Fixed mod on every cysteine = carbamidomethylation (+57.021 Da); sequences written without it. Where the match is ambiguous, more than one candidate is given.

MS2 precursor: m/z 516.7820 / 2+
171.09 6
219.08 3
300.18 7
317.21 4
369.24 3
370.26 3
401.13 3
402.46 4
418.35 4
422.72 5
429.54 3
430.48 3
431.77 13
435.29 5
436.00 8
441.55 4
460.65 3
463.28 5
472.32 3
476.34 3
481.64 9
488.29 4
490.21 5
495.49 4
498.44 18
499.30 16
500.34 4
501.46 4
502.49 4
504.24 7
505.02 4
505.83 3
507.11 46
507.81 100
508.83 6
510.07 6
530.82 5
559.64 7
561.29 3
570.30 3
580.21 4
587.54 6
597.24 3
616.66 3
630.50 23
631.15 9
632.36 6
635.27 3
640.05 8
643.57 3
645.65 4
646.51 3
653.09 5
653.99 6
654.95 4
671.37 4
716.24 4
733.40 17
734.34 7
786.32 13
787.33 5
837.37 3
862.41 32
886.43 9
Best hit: GIETDVTAVK, confident, 99%
PTMs: none | Formula: C44H77N11O17 | Precursor mass error: -0.4 ppm | Intensity explained: 37% | Backbone bonds with an ion: 5 of 9 | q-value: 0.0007 | Observed mass: 1031.549 Da | Residues whose order the peaks leave open: G1-I2, T4-V6, A8-V9
Interpreted peaks: {"b2": 171.09, "y3": 317.21, "y4": 418.35, "y8++": 431.77, "p-H2O++": 507.81, "b6-H2O": 597.24, "b7": 716.24, "y7": 733.40, "y7 iso1": 734.34, "y8": 862.41, "b9": 886.43}

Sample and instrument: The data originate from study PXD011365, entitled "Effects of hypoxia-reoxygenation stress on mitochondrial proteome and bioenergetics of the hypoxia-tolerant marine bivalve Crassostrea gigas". The sample was sourced from Magallana gigas. The proteins had been digested by trypsin. Low-resolution MS/MS; allow 0.5 m/z on fragment masses.